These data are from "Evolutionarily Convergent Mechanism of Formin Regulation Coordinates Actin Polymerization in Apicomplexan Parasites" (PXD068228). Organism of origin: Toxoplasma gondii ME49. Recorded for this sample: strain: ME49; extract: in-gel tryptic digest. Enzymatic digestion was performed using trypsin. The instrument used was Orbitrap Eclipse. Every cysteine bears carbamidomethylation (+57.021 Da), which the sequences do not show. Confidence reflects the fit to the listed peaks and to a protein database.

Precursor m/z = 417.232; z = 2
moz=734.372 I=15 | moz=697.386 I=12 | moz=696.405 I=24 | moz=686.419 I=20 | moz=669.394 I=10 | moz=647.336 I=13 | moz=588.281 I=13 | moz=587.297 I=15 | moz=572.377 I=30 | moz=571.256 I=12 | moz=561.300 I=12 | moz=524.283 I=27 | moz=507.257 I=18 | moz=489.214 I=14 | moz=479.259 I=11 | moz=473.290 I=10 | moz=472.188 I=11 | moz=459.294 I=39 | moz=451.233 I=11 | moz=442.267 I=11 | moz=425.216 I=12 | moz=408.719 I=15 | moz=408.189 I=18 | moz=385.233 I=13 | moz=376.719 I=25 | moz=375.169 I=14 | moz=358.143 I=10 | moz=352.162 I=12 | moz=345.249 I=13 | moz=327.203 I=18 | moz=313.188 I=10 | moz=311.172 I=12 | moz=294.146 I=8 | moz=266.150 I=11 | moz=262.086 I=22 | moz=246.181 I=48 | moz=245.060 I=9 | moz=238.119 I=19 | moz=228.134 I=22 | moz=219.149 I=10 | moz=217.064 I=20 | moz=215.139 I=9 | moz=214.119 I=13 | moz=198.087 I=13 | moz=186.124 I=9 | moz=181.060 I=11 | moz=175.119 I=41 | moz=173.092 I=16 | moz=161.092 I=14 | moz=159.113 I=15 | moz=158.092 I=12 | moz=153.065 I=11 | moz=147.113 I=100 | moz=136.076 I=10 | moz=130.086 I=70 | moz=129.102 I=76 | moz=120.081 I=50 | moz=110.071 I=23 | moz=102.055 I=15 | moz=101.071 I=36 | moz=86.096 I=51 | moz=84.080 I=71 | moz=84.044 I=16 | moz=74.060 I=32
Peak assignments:
147.113	y1 +K
246.181	y2 +V
345.249	y3 +V
459.294	y4 +N
572.377	y5 +L
686.419	y6 +N
262.086	b2 +M[Oxidation]N
375.169	b3 +L
489.214	b4 +N
588.281	b5 +V
129.102	y1-H2O
130.086	y1-NH3
442.267	y4-NH3
669.394	y6-NH3
198.087	b2-CH4SO
245.060	b2-NH3
311.172	b3-CH4SO
358.143	b3-NH3
425.216	b4-CH4SO
472.188	b4-NH3
524.283	b5-CH4SO
571.256	b5-NH3
385.233	parent-CH4SO^2
408.719	parent-NH3^2
313.188	int NVV
327.203	int LNV
84.080	immonium K-NH3
86.096	immonium L/I
Sequence: M[Oxidation]NLNVVK (prob. 0.99)
Modifications: oxidation on M1
Formula: C35H64N10O11S
Theoretical neutral mass: 832.4477 Da
Matched intensity: 55%
Bond coverage: 6 of 6
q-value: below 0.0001
Protein match: RNA recognition motif-containing protein (TGME49_236540, S8EZK4)
Residues: 161-167
Protein's organism: Toxoplasma gondii